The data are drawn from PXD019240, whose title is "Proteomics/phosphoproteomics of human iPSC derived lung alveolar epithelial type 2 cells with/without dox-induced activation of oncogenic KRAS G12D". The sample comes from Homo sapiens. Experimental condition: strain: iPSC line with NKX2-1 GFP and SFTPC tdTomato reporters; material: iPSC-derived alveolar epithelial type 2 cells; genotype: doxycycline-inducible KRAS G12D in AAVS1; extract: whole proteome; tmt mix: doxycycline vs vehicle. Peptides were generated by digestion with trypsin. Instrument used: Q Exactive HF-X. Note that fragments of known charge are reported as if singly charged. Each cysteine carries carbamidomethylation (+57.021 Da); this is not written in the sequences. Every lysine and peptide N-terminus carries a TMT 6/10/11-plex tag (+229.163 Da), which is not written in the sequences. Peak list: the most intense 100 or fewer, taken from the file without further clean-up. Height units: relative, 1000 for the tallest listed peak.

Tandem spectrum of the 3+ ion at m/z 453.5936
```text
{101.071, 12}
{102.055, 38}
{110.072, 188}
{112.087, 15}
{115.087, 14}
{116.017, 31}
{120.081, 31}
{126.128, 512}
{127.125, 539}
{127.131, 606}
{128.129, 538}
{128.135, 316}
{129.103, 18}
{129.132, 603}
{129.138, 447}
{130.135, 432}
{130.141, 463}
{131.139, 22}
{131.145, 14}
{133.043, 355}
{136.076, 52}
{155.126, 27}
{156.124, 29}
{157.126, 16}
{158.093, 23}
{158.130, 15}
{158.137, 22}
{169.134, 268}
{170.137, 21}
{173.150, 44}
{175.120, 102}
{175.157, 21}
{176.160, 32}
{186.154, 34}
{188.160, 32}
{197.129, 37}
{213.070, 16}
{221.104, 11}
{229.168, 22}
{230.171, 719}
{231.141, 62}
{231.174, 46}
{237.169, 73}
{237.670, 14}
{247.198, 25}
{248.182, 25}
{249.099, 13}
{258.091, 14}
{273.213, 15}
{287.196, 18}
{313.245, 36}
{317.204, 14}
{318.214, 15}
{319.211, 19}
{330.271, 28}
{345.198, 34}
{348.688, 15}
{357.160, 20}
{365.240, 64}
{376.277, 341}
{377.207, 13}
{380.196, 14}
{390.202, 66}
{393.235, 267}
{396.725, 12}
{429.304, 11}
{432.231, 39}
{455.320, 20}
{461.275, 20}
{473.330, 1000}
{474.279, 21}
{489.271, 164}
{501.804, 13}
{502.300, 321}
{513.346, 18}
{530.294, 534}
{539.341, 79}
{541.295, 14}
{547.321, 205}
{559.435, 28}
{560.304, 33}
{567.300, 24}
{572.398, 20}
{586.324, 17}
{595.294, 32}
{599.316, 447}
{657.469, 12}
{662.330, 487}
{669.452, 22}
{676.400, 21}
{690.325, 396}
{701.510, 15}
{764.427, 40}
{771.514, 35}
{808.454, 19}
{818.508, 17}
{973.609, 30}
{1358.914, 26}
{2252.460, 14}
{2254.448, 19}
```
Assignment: YHCPVPK
ID confidence: 0.99
Molecular formula: C57[13C]8H101N13[15N]2O14S
Precursor mass error: +0.5 ppm
Intensity explained: 80%
Species: Homo sapiens
Residues the ladder does not order: none
Assigned peaks: 110.072: H immonium, 126.128: reporter, 127.125: reporter, 127.131: reporter, 128.129: reporter, 128.135: reporter, 129.132: reporter, 129.138: reporter, 130.135: reporter, 130.141: reporter, 131.139: reporter, 131.145: reporter, 133.043: C(cam) immonium, 136.076: Y immonium, 169.134: PV-CO internal, 170.137: PV-CO internal M+1, 197.129: PV internal, 230.171: cleaved tag, 231.174: cleaved tag M+1, 237.169: y2++, 237.670: y2++ M+1, 258.091: CP internal, 357.160: CPV internal, 365.240: a1, 376.277: y1, 393.235: b1, 455.320: y2-H2O, 473.330: y2, 502.300: a2, 530.294: b2, 572.398: y3, 662.330: a3, 669.452: y4, 690.325: b3